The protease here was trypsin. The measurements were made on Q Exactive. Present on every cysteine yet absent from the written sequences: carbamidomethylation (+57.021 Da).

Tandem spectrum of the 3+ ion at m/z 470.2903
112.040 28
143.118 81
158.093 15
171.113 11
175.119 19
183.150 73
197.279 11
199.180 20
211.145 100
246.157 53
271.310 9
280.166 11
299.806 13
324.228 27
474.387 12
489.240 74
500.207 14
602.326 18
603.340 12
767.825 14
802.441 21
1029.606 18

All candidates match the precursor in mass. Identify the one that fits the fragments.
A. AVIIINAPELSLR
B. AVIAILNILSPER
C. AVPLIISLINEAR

Answer: C, AVPLIISLINEAR. b and y ions with a match: 2 for A, 2 for B and 6 for C.

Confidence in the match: 0.99
Assignments:
143.118: a2
158.093: y1-NH3
171.113: b2
175.119: y1
183.150: internal PL-CO
211.145: internal PL
246.157: y2
324.228: internal PLI
489.240: y4
602.326: y5
802.441: y7